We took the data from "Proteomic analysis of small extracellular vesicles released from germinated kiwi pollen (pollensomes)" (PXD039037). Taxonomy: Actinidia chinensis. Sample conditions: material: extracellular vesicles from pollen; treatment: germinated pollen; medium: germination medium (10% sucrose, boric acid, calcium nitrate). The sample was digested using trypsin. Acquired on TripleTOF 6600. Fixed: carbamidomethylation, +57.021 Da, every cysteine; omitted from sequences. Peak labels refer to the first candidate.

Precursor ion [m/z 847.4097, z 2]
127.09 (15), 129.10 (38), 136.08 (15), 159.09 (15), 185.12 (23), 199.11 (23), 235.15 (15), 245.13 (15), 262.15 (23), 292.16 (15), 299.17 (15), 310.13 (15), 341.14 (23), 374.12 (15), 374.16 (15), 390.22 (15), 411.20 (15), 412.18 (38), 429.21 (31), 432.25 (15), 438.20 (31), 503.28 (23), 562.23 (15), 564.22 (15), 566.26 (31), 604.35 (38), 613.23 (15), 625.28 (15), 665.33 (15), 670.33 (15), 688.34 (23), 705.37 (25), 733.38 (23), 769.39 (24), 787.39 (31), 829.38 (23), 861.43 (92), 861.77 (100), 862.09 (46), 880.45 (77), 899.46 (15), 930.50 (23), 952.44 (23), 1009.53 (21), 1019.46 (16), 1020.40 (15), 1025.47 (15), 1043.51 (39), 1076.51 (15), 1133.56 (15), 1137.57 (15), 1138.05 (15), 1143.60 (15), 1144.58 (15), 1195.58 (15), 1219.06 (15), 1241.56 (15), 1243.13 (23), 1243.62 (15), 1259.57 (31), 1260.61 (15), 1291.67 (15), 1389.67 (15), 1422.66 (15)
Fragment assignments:
262.15 y2
390.22 y3
604.35 y5
733.38 y6
880.45 y7
1043.51 y8
1144.58 y9
1259.57 y10
1422.66 y11
245.13 y2-NH3
1241.56 y10-H2O
136.08 imm. Y
Putative peptide: LASYDTYFETIQSR
Est. probability: 99%
Competing matches: nothing close
Modifications: none
Error: +3.1 ppm
Share of listed intensity explained: 21%
Bond coverage: 9 of 13
Source protein: SNF1-related protein kinase regulatory subunit gamma-1-like (CEY00_Acc06312, A0A2R6RFA2)
Protein positions: 13-26
Organism: Actinidia chinensis
Neutral mass: 1692.805 Da